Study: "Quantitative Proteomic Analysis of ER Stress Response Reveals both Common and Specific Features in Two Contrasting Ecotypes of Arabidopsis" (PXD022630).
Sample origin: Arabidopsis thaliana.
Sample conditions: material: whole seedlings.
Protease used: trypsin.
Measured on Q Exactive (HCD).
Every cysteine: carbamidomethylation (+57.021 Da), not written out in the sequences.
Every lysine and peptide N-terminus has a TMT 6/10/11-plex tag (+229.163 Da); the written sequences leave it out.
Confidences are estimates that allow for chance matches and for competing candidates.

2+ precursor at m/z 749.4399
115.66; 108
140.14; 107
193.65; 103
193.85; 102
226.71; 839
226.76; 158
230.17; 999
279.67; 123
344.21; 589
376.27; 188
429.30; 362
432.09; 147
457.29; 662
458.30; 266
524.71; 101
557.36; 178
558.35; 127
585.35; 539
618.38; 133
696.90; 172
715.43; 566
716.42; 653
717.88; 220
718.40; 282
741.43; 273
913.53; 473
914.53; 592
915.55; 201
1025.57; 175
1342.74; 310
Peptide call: NLQPTPNQK, 99%
Modifications: only the fixed ones | Chemical formula: C60[13C]8H114N16[15N]2O19 | Calculated mass: 1496.8717 Da | Backbone bonds with an ion: 6 of 8 | Neutral mass: 1496.865 Da | Order not fixed by the main ion series: P4-T5, N7-Q8
Peak annotations: 230.17 -> cleaved tag, 344.21 -> b1, 376.27 -> y1, 429.30 -> a2, 457.29 -> b2, 458.30 -> b2 M+1, 557.36 -> a3, 585.35 -> b3, 618.38 -> y3, 715.43 -> y4, 913.53 -> y6